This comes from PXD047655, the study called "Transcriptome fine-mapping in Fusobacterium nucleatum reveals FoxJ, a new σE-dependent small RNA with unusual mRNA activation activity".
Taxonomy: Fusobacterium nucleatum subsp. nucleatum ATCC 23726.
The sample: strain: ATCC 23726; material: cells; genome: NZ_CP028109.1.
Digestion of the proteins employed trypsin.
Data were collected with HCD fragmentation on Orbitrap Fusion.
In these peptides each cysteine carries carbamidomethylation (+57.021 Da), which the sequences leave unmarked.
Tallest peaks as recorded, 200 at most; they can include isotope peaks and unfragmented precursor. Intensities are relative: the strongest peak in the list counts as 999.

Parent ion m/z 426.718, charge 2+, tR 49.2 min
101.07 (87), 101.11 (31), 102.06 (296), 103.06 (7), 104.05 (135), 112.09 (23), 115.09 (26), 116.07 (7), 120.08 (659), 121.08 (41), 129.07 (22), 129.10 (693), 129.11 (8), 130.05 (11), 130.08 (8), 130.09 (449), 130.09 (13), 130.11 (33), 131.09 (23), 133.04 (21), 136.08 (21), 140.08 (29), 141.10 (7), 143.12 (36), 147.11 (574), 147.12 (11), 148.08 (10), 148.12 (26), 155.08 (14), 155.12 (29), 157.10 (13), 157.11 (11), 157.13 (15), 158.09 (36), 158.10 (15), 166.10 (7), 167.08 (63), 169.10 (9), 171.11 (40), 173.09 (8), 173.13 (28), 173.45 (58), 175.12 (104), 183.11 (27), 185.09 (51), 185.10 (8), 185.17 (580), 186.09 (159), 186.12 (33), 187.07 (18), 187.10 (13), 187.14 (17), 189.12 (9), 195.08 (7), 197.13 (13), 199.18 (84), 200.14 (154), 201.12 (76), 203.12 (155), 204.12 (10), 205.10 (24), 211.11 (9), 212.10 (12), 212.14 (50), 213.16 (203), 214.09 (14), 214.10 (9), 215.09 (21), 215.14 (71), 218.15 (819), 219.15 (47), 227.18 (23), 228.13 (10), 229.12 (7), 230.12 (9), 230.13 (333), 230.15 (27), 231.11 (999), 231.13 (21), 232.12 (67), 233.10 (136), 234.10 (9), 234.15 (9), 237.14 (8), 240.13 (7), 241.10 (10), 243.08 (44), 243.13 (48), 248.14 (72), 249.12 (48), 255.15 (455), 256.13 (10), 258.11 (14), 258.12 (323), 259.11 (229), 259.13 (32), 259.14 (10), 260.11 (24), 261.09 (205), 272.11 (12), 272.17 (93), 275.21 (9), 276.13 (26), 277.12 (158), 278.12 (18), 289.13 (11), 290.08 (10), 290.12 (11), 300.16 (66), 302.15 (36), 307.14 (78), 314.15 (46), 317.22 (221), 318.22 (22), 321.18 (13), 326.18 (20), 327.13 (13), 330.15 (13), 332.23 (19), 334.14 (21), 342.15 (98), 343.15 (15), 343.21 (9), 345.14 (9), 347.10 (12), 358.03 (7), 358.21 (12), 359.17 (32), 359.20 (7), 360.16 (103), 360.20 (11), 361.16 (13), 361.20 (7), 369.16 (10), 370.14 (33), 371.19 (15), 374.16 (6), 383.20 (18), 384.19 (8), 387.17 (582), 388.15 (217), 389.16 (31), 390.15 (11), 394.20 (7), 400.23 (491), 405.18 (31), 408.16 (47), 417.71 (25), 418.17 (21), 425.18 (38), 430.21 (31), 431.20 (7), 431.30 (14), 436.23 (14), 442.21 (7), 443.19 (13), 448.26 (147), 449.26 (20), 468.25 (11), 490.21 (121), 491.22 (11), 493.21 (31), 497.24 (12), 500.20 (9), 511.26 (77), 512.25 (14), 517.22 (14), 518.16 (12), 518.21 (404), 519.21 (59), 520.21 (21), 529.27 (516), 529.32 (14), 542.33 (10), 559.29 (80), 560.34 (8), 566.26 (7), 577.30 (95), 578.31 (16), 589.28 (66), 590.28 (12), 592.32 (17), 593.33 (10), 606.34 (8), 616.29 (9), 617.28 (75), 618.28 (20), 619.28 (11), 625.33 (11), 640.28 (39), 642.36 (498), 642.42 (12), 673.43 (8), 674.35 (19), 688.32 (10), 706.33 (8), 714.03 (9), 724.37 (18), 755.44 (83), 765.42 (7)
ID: QFEMVAK
Est. probability: 99%
Competing matches: none
Molecular formula: C38H61N9O11S; Explained intensity: 48%; Backbone bonds with an ion: 6 of 6; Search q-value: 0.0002; Source protein: Rubredoxin (rbr, D5RD91); Precursor neutral mass: 851.421 Da; Stretches of unproven order: none
Peaks accounted for: y2 = 218.15, y1-H2O = 129.10, imm F = 120.08, b3-H2O = 387.17, y1 = 147.11, y1-NH3 = 130.09, b4-H2O = 518.21, b2-H2O = 258.12, imm E = 102.06, b2-NH3 = 259.11, y3 = 317.22, b3-NH3 = 388.15, y2-H2O = 200.14, y4 = 448.26, imm M = 104.05, internal-EMV = 360.16, internal-EMV-H2O = 342.15, y5 = 577.30, a1 = 101.07, y5-H2O = 559.29, y2-NH3 = 201.12, b5-H2O = 617.28, a2 = 248.14, b4-H2O isotope = 519.21, internal-FEM = 408.16, y2 isotope = 219.15, imm F isotope = 121.08, internal-MVA = 302.15, b2-H2O isotope = 259.13, b3 = 405.18, b3-NH3 isotope = 389.16, imm K = 101.11, b2 = 276.13, y1 isotope = 148.12, parent-H2O²⁺ = 417.71, b2-NH3 isotope = 260.11, y1-NH3 isotope = 131.09, y3 isotope = 318.22, b4-H2O 2nd isotope = 520.21, b5-H2O isotope = 618.28, y4 isotope = 449.26, y6 = 724.37, y5 isotope = 578.31, internal-EMV-H2O isotope = 343.15, internal-EMV isotope = 361.16, internal-FEM-H2O = 390.15, b5-H2O 2nd isotope = 619.28, b6-H2O = 688.32, imm E isotope = 103.06, internal-EMVA = 431.20